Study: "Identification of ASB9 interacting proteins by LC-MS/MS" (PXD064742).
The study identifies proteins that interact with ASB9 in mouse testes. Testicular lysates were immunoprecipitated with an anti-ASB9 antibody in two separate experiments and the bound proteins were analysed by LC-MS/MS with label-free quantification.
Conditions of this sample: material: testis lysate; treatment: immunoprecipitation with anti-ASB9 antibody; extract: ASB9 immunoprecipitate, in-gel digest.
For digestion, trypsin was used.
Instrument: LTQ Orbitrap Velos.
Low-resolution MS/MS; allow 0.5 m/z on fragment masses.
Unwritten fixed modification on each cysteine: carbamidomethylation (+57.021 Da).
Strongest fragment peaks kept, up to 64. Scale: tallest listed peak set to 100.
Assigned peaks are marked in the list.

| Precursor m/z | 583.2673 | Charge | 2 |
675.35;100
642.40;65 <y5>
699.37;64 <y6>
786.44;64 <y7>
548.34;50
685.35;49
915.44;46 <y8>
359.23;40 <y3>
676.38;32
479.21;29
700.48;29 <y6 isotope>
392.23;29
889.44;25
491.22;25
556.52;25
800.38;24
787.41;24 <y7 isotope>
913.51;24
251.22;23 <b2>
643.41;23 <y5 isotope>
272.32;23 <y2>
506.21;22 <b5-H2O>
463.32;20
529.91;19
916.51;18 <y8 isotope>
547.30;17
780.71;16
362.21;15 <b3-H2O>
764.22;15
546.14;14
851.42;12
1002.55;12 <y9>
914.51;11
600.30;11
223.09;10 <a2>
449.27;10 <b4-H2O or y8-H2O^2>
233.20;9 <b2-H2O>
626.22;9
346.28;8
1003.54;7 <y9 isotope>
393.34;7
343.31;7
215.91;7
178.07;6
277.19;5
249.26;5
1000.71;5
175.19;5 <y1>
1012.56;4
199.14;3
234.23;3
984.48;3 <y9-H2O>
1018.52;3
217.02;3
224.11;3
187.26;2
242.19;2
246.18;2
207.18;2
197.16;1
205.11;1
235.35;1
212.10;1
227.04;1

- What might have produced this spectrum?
  YSESGPWSPR 0.99